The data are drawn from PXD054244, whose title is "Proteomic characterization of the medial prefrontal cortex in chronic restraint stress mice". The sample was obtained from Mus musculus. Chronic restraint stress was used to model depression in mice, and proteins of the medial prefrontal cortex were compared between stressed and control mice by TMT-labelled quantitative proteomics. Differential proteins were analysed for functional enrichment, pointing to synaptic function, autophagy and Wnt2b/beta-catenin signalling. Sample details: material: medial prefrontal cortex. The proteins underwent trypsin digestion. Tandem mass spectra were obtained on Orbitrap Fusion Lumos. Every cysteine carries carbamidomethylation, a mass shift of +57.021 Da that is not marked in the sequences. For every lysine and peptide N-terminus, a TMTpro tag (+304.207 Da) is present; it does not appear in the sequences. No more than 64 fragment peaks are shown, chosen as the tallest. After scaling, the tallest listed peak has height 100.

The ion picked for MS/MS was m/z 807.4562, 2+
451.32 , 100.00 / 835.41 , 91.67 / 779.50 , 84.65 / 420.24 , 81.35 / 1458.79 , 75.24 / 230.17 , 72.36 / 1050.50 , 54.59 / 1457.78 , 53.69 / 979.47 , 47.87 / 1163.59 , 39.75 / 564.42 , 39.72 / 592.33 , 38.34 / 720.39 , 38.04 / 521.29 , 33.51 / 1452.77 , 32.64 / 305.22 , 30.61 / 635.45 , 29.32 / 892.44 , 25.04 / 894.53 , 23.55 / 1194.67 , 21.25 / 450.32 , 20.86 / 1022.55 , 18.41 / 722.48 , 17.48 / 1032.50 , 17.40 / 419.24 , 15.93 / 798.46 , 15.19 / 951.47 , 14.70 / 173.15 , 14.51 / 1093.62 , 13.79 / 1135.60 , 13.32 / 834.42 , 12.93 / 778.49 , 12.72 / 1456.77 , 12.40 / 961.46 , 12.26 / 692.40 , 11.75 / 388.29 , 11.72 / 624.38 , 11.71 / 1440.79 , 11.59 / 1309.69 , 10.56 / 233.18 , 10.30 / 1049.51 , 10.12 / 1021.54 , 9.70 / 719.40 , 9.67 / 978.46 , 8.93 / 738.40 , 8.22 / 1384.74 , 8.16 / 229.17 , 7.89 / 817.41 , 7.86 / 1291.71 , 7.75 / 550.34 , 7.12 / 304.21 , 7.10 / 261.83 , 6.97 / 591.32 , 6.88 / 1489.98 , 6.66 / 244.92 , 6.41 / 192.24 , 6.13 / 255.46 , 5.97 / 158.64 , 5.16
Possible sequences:
1. DTAQDGSAIK, probability 0.99
PTMs: only the fixed ones
Theoretical neutral mass: 1612.8917 Da
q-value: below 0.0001
Ions assigned: 451.32: y1, 635.45: y3, 722.48: y4, 779.50: y5, 894.53: y6, 1093.62: y8, 1194.67: y9, 420.24: b1, 521.29: b2, 592.33: b3, 720.39: b4, 835.41: b5, 892.44: b6, 979.47: b7, 1050.50: b8, 1163.59: b9, 817.41: b5-18, 961.46: b7-18, 1032.50: b8-18, 692.40: a4, 951.47: a7, 1135.60: a9, 305.22: tag ion